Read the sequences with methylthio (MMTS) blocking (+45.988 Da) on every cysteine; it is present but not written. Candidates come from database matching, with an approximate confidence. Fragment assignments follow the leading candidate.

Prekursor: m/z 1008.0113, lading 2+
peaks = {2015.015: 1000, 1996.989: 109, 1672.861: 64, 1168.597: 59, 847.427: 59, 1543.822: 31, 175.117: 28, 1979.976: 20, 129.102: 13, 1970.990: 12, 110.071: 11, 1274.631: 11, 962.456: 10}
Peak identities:
* 175.117 = y1
* 847.427 = y7
* 962.456 = y8
* 1168.597 = b10
* 1274.631 = y11
* 1543.822 = y13
* 1672.861 = y14
* 2015.015 = p
Peptide: NIDELRQALDQNSETLR
ID confidence: 0.90
Mods: none
Error: +0.1 ppm
Explained intensity: 88%
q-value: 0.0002
Stretches of unproven order: N1-D3, L5-R6, Q7-L9, Q11-L16

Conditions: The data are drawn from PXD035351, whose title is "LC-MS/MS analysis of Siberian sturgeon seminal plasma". The specimen is from Acipenser baerii. Sample conditions: material: seminal plasma; treatment: LH-RH injection. Proteins were subjected to digestion with trypsin. The mass spectrometer was Orbitrap Exploris 480.